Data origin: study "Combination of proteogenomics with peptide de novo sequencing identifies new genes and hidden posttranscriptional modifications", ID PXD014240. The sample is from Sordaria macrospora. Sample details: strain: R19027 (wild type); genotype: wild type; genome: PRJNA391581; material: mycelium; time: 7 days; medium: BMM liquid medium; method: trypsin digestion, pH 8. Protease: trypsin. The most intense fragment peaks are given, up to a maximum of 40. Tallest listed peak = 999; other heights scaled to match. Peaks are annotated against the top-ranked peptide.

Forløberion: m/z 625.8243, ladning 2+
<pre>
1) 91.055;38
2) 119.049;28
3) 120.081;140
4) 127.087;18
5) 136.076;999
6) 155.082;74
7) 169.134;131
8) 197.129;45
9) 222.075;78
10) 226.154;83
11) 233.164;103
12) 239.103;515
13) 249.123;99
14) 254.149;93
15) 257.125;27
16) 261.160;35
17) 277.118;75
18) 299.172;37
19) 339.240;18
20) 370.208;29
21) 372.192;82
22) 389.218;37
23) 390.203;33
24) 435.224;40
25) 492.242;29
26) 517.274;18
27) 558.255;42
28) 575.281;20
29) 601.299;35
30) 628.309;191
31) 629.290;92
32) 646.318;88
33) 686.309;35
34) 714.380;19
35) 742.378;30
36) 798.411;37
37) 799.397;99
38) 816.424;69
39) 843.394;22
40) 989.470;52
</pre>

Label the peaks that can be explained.
120.081  imm. F
127.087  GP-CO internal
136.076  imm. Y
155.082  GP internal
169.134  PV-CO internal
197.129  PV internal
233.164  FI-CO internal
239.103  y2+
249.123  a2+
254.149  GPV internal
257.125  ANA internal
261.160  FI internal
277.118  b2+
299.172  IAN internal
370.208  IANA internal
372.192  b3-H2O+
390.203  b3+
435.224  y4+
492.242  y5+
558.255  b5-NH3+
575.281  b5+
628.309  b6-H2O+
629.290  b6-NH3+
646.318  b6+
742.378  b7-NH3+
798.411  b8-H2O+
799.397  b8-NH3+
816.424  b8+

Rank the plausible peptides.
EFIANALGPVYG
Match confidence: very high, 99%

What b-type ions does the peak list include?
b2, b3, b5, b6 and b8.

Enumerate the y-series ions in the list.
y2, y4 and y5.

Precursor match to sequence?
By calculation the m/z is 625.8244, which means an error of -0.2 ppm.

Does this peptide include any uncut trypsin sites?
Missed cleavages: none.